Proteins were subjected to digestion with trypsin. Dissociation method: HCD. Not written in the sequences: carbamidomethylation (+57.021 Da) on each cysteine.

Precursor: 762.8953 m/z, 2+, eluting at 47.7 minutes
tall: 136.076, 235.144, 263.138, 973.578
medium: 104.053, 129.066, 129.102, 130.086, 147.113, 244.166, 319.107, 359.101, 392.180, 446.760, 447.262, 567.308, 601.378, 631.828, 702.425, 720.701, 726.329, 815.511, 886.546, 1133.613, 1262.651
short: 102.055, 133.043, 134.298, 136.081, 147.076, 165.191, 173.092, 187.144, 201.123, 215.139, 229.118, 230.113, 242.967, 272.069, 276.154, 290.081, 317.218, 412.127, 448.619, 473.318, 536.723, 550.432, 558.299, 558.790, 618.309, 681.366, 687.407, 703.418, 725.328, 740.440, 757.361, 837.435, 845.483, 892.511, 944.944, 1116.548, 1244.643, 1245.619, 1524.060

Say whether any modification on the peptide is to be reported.
None to report.

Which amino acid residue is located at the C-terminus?
Lysine (K).

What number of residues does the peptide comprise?
It contains 13 residues.

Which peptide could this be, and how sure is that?
YVECSALTQRGLK
How sure: 99%

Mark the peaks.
{"102.055": "imm E", "129.102": "y1-H2O", "130.086": "y1-NH3", "133.043": "imm C(cam)", "136.076": "imm Y", "147.113": "y1", "187.144": "LT-CO internal", "201.123": "VE-CO internal", "215.139": "LT internal", "229.118": "VE internal", "230.113": "TQ internal", "235.144": "a2", "263.138": "b2", "272.069": "EC-H2O internal", "290.081": "EC internal", "317.218": "y3", "319.107": "CSA internal", "392.180": "b3", "473.318": "y4", "558.299": "y10-H2O^2", "558.790": "y10-NH3^2", "567.308": "y10^2", "601.378": "y5", "631.828": "y11^2", "681.366": "y12^2", "702.425": "y6", "815.511": "y7", "886.546": "y8", "973.578": "y9", "1133.613": "y10", "1244.643": "y11-H2O", "1245.619": "y11-NH3", "1262.651": "y11"}

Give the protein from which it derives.
Isoform 1 of Cell division control protein 42 homolog (Cdc42, P60766-1), residues 154 to 166.

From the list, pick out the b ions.
b2 and b3.

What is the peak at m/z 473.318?
At m/z 473.318 the ion is y4, which denotes the last 4 residues (RGLK), charge 1+.